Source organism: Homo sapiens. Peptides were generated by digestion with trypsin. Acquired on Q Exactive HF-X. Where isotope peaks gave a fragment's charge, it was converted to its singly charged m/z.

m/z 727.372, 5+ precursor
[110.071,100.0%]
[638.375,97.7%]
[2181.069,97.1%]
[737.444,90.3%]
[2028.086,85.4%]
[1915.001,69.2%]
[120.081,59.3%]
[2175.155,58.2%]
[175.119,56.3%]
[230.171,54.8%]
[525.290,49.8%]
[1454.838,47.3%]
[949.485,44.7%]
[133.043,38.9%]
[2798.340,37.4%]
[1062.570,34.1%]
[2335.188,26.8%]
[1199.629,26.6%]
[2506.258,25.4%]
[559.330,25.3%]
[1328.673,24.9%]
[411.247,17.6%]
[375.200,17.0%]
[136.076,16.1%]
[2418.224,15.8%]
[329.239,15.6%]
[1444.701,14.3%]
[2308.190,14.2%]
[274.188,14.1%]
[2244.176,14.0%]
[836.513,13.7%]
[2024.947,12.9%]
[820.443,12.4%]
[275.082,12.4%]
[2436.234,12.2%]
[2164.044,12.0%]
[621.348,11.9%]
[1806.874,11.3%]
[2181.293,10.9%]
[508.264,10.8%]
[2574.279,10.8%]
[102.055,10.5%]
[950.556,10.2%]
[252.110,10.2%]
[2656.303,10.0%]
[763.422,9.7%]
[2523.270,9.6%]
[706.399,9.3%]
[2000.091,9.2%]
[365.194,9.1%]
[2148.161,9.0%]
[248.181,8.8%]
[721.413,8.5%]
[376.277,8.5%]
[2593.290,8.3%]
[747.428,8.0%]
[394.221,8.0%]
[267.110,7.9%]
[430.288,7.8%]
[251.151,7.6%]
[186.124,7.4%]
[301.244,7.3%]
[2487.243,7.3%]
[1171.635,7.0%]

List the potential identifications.
(+229.16)-VTEFGGELHEDGGK(+229.16)LFC(+57.02)TSC(+57.02)NVVLNHVR
Assignment confidence: high

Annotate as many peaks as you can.
175.119 → y1
274.188 → y2
411.247 → y3
525.290 → y4
638.375 → y5
737.444 → y6
836.513 → y7
950.556 → y8
329.239 → b1
430.288 → b2
559.330 → b3
706.399 → b4
763.422 → b5
820.443 → b6
949.485 → b7
1062.570 → b8
1199.629 → b9
1328.673 → b10
1915.001 → b14
2028.086 → b15
2175.155 → b16
2335.188 → b17
2436.234 → b18
2523.270 → b19
394.221 → y3-NH3
508.264 → y4-NH3
621.348 → y5-NH3
2418.224 → b18-H2O
2506.258 → b19-NH3
301.244 → a1
1171.635 → a9
2000.091 → a15
251.151 → int LH
252.110 → int NH
267.110 → int HE
275.082 → int C(+57.02)N
365.194 → int LNH
102.055 → immonium E
110.071 → immonium H
120.081 → immonium F
133.043 → immonium C(cam)
230.171 → intact tag